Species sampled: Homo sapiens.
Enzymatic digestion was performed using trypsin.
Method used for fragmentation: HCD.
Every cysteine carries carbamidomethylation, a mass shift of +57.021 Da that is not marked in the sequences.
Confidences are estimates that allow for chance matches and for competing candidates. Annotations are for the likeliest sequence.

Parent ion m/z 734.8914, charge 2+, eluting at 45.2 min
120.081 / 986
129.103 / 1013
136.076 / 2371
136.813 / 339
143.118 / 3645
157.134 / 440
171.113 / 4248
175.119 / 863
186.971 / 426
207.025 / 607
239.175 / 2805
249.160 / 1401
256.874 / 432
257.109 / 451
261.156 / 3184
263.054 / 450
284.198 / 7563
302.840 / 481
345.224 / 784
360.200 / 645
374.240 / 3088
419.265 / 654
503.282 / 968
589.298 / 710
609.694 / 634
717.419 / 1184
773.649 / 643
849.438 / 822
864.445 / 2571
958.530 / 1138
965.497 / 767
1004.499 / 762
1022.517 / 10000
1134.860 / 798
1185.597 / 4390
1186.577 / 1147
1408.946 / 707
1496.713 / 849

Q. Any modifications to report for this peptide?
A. Yes, the following: oxidation on M7.

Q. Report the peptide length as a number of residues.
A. The peptide has 14 residues.

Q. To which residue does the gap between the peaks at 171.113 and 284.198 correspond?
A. It works out to 113.085, which fits leucine or isoleucine (L/I) (residue mass 113.084).

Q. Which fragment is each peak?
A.
y1-H2O	129.103
Imm-Y	136.076
a2	143.118
b2	171.113
y3	261.156
b3	284.198
y4	374.240
y5	503.282
y7	717.419
y8	864.445
y9	965.497
y10-H2O	1004.499
y10	1022.517
y11	1185.597

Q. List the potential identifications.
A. GILYGTM[+15.9949]TLELGGK 99%